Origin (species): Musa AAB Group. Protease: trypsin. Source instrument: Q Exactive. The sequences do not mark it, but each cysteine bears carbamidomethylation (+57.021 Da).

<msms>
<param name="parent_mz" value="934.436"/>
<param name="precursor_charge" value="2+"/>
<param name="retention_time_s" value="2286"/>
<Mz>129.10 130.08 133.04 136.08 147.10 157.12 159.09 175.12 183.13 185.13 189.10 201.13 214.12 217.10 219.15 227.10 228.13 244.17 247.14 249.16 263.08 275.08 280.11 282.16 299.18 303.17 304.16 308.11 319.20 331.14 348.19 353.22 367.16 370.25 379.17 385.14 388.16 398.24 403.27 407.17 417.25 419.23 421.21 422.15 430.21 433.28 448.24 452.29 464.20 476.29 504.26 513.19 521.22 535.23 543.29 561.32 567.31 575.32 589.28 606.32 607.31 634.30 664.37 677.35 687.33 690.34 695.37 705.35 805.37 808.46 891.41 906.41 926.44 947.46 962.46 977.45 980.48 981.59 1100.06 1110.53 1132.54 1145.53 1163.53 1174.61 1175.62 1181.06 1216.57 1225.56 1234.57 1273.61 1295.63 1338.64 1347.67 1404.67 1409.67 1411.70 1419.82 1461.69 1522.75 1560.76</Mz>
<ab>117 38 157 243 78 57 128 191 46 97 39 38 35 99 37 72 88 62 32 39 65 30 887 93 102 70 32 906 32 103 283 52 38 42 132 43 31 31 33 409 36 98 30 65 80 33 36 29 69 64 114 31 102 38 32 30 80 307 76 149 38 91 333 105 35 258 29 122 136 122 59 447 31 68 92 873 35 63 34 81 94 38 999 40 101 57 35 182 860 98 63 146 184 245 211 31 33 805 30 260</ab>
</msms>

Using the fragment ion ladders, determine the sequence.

Charge 2+ and m/z 934.436 put the neutral mass of the precursor at 1866.857 Da.

For the y series, read from the C-terminus and start from water plus a proton (19.018):
y1 175.12: +156.10 = R
y2 304.16: +129.04 = E
y3 417.25: +113.09 = L/I
y5 575.32: +158.07 = a gap that could be A + S, or G + T
y6 690.34: +115.02 = D
y7 805.37: +115.03 = D
y8 906.41: +101.04 = T
y9 977.45: +71.04 = A
y10 1163.53: +186.08 = W
y11 1234.57: +71.04 = A
y12 1347.67: +113.10 = L/I
y(n) 1461.69: +114.02 = a gap that this step does not resolve
y(n) 1560.76: +99.07 = V
Intact peptide (MH+) less the final y ion: 307.10 = a gap that could be C(+57.02) + F

b-ion ladder, read starting at the N-terminus, from a single proton (1.007):
b2 308.11: +307.10 = a gap that could be C(+57.02) + F
b3 407.17: +99.06 = V
b4 464.20: +57.03 = G
b5 521.22: +57.02 = G
b6 634.30: +113.08 = L/I
b7 705.35: +71.05 = A
b9 962.46: +257.11 = a gap that could be A + W, or E + Q

Sequence with mass gaps: [307.10 Da]VGGLAWATDD[158.07 Da]LER. I and L are not distinguished.

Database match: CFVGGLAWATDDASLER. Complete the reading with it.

The gap of 307.10 is C[+57.0215]F, calculated 307.099.
The gap of 158.07 is AS, calculated 158.069.
Whole peptide: calculated 1866.857 Da, measured 1866.857.

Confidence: high, 99%
Ions assigned: 133.04 (a1) | 159.09 (immonium W) | 175.12 (y1) | 185.13 (internal LA) | 214.12 (internal VGG) | 219.15 (internal FV-28) | 228.13 (internal GGL) | 247.14 (internal FV) | 280.11 (a2) | 304.16 (y2) | 308.11 (b2) | 379.17 (a3) | 407.17 (b3) | 417.25 (y3) | 430.21 (internal AWAT) | 464.20 (b4) | 521.22 (b5) | 575.32 (y5) | 634.30 (b6) | 677.35 (a7) | 687.33 (b7-18) | 690.34 (y6) | 705.35 (b7) | 805.37 (y7) | 891.41 (b8) | 906.41 (y8) | 962.46 (b9) | 977.45 (y9) | 1145.53 (y10-18) | 1163.53 (y10) | 1216.57 (y11-18) | 1234.57 (y11) | 1347.67 (y12) | 1404.67 (y13) | 1461.69 (y14) | 1560.76 (y15)
Likely interfering peptide: APIAVGDALPEGTLACFDENDQLQQVSVHALAAGKK (4+), giving 353.22 (b4) | 403.27 (y4) | 452.29 (b5) | 695.37 (b8) | 981.59 (y10)